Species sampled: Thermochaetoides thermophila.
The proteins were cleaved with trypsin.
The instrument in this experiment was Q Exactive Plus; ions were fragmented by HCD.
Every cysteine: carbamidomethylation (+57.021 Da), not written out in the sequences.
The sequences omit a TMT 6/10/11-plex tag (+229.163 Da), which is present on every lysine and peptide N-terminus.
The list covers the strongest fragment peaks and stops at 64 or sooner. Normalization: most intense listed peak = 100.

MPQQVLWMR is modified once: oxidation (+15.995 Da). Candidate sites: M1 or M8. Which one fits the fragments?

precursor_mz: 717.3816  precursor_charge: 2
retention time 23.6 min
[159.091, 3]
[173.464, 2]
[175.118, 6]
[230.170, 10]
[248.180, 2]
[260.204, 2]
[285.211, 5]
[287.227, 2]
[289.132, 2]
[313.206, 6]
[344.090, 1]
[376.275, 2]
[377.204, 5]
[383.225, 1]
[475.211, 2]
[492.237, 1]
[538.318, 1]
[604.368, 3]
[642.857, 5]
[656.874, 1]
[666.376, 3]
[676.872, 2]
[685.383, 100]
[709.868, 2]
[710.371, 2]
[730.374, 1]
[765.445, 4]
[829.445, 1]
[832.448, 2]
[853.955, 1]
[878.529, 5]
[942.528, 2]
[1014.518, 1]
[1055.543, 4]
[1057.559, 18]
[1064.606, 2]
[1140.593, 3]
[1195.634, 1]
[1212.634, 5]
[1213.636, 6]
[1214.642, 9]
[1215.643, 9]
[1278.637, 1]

The site is M1, that is, M[Oxidation]PQQVLWMR. Supporting ion data: b1 at 377.204, b6 at 942.528 and y8 at 1057.559. Fit: M1, not M8.

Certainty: 99%
Fragment annotation: y1 = 175.118, y3 = 492.237, y6 = 832.448, y8 = 1057.559, b1 = 377.204, b4 = 730.374, b5 = 829.445, b6 = 942.528, y2-NH3 = 289.132, y3-NH3 = 475.211, b3-CH4SO = 538.318, b4-CH4SO = 666.376, b5-CH4SO = 765.445, b6-CH4SO = 878.529, b7-CH4SO = 1064.606, precursor-CH4SO^2 = 685.383, imm. W = 159.091, intact tag = 230.170